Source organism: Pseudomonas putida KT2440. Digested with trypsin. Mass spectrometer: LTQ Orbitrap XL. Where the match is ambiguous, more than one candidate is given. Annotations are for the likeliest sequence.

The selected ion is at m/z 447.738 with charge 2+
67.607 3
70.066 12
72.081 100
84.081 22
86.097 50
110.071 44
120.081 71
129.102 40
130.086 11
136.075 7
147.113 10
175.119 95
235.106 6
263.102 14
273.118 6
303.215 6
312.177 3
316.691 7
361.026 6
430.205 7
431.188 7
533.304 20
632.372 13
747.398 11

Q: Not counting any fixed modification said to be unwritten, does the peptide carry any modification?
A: No.

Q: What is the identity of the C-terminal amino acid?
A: R = arginine.

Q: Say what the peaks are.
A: 175.119 y1 | 303.215 y2 | 533.304 y4 | 632.372 y5 | 316.691 y5^2+ | 747.398 y6 | 263.102 b2 | 235.106 a2 | 72.081 immonium V | 84.081 immonium K-NH3 | 120.081 immonium F

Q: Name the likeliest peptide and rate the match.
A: FDVTEKR, 99%

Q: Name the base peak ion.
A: The ion observed at m/z 72.081 is immonium V. It represents the immonium ion of valine.